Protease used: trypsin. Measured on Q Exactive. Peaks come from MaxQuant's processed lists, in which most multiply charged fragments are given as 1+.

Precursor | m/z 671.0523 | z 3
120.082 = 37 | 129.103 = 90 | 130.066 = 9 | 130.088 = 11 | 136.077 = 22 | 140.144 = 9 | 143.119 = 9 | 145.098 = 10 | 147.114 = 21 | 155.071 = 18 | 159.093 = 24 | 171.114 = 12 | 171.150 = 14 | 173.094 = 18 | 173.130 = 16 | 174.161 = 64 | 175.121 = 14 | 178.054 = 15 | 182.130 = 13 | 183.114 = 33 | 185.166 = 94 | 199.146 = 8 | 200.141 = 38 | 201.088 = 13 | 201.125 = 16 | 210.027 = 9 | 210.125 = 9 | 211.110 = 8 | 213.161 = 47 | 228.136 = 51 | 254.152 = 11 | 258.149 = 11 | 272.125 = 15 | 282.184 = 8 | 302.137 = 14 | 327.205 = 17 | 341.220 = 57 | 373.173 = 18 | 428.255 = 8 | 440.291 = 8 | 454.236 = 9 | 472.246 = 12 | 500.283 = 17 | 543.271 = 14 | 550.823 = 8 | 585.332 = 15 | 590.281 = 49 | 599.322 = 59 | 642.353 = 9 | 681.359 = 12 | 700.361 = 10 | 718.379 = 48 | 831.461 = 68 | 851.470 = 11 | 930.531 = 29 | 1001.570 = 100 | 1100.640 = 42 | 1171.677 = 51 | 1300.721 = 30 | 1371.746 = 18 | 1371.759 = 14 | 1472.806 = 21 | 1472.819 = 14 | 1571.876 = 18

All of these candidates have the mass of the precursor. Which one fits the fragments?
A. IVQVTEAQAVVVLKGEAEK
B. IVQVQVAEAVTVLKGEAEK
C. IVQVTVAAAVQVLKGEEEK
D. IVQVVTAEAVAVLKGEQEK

D fits best. Counting the matched b and y ions gives 5 for A, 5 for B, 7 for C and 16 for D.

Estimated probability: 99%
Peak identities: 129.103: y1-H2O; 130.088: y1-NH3; 143.119: internal AV-CO; 145.098: internal TA-CO; 147.114: y1; 171.114: internal AV; 171.150: internal VV-CO; 173.094: internal TA; 173.130: internal VT-CO; 183.114: internal VT-H2O; 185.166: a2; 199.146: internal VV; 200.141: internal VQ-CO; 201.088: internal AE; 201.125: internal VT; 213.161: b2; 228.136: internal VQ; 258.149: y2-H2O; 272.125: internal AEA; 302.137: internal TAE; 327.205: internal VQV; 341.220: b3; 373.173: internal TAEA; 428.255: internal QVVT; 440.291: b4; 550.823: y10²⁺; 590.281: y5; 642.353: y12-NH3²⁺; 700.361: y6-H2O; 718.379: y6; 831.461: y7; 930.531: y8; 1001.570: y9; 1100.640: y10; 1171.677: y11; 1300.721: y12; 1371.746: y13; 1472.806: y14; 1571.876: y15